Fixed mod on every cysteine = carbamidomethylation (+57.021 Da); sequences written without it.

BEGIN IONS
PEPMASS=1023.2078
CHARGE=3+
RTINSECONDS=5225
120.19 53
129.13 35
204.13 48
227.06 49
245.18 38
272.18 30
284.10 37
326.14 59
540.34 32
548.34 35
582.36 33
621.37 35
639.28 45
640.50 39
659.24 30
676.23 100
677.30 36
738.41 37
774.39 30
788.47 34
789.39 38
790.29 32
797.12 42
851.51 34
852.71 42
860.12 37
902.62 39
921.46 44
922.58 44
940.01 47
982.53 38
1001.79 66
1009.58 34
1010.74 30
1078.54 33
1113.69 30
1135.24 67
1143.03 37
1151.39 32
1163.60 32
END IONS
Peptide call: KVETNMAFSPFSIASLLTQVLLGAGENTK with an M+1 precursor (confidence 35%); alternatively KVETNMAFSPFSIASLLTQ[Deamidated]VLLGAGENTK (confidence 35%); alternatively KVETN[Deamidated]MAFSPFSIASLLTQVLLGAGENTK (confidence 10%); alternatively another sequence or form (confidence 20%)
Precursor neutral mass: 3066.602 Da (M+1 peak)
Labelled peaks for the leading candidate: immonium F (120.19), y1-18 (129.13), y5 (548.34), y7 (676.23), y7 isotope (677.30), b7 (774.39), y8 (789.39), y9 (902.62), b8 (921.46), y10 (1001.79)

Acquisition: Derived from Homo sapiens. Conditions of this sample: material: cerebrospinal fluid. The proteins underwent trypsin digestion. MS/MS on Orbitrap Fusion Lumos, fragmentation by HCD. Fragments were measured at unit resolution, so match them within 0.5 m/z.